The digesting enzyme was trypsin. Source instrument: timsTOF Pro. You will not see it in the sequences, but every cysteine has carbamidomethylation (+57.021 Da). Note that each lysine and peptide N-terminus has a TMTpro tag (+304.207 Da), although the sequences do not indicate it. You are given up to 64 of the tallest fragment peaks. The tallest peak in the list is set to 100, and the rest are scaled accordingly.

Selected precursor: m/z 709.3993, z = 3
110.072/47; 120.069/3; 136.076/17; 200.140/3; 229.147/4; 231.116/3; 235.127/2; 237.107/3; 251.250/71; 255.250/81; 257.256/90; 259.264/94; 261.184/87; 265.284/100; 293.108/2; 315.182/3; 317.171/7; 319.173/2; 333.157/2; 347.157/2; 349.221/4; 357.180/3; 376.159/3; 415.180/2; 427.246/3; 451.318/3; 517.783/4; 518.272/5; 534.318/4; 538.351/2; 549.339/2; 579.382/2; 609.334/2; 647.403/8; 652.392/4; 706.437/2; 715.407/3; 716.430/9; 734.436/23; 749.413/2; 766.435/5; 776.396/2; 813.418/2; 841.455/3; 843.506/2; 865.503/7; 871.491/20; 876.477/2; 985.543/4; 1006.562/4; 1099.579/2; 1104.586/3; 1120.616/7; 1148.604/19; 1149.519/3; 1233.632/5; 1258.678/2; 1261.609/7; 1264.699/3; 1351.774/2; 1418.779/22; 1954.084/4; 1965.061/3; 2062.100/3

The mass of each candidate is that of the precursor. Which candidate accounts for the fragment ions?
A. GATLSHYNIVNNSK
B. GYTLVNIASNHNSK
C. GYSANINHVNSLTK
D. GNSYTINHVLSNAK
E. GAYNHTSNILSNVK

Answer: A

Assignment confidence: very high
Assigned peaks: 110.072 is imm H, 136.076 is imm Y, 427.246 is b6-H2O^2+, 451.318 is y1, 517.783 is b7^2+, 534.318 is b3, 538.351 is y2, 647.403 is b4, 652.392 is y3, 706.437 is a5, 716.430 is b5-H2O, 734.436 is b5, 749.413 is y4-NH3, 766.435 is y4, 865.503 is y5, 871.491 is b6, 1148.604 is b8